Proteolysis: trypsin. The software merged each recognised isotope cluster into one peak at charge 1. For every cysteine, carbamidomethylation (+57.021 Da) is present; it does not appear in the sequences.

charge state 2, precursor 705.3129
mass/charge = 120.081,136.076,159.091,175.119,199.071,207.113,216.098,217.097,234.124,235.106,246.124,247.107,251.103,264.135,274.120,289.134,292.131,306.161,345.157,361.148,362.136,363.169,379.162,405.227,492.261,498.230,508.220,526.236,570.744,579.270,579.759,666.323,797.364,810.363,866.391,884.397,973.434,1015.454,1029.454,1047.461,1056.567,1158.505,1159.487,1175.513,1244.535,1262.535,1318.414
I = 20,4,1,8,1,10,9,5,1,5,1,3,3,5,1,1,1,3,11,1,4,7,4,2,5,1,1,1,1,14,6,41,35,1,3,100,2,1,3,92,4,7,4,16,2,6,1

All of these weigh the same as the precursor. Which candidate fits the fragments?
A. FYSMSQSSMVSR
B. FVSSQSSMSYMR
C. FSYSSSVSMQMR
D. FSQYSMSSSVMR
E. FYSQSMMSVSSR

Answer: D

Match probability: 99%
Peak assignments:
120.081 → immonium F
136.076 → immonium Y
175.119 → y1
207.113 → a2
216.098 → internal SQ
217.097 → b2-H2O
235.106 → b2
251.103 → internal YS
264.135 → internal QY-CO
289.134 → y2-NH3
292.131 → internal QY
306.161 → y2
345.157 → b3-H2O
361.148 → internal SQY-H2O
363.169 → b3
379.162 → internal SQY
405.227 → y3
492.261 → y4
508.220 → b4-H2O
526.236 → b4
666.323 → y6
797.364 → y7
866.391 → y8-H2O
884.397 → y8
1029.454 → y9-H2O
1047.461 → y9
1158.505 → y10-NH3
1175.513 → y10
1244.535 → y11-H2O
1262.535 → y11